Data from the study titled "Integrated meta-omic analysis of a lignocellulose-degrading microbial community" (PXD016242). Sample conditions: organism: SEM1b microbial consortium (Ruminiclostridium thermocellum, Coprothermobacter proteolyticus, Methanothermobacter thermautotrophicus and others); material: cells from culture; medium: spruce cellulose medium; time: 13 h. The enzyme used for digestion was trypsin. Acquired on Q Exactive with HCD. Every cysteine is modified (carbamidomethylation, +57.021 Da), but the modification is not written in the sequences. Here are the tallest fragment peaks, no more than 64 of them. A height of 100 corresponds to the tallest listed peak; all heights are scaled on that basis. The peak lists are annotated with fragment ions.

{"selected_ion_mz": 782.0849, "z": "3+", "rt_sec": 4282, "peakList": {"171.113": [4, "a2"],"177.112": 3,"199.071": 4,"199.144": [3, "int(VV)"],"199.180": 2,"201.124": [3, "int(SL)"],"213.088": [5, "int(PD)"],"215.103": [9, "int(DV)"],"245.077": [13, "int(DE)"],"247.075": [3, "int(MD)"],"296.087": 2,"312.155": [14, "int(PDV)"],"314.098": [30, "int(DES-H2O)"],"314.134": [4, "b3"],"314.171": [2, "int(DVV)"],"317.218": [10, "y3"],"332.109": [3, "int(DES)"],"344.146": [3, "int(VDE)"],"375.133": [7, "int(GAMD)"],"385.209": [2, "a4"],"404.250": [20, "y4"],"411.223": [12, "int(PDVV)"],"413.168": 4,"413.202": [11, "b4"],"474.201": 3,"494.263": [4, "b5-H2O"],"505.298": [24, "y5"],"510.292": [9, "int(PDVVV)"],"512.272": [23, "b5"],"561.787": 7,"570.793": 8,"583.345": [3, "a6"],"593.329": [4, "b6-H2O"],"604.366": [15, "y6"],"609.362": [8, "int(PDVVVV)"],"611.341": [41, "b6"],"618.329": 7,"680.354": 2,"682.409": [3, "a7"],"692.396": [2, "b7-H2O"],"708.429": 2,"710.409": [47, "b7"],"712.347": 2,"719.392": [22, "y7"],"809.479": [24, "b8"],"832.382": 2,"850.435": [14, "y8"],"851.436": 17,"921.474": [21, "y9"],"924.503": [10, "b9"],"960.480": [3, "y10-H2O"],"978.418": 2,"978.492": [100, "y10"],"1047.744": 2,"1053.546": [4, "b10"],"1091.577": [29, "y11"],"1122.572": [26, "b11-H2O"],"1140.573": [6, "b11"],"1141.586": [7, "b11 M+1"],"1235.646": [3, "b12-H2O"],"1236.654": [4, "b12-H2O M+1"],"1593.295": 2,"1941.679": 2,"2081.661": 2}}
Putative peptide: TPDVVVVVDESLIGAMDVTSGLK
Chance of being right: 0.99
Other possibilities: none close
Modified residues: none | Formula: C102H174N24O36S | Matched intensity: 89% | Bonds covered: 18 of 22 | Protein's organism: Coprothermobacter proteolyticus | Neutral mass: 2343.233 Da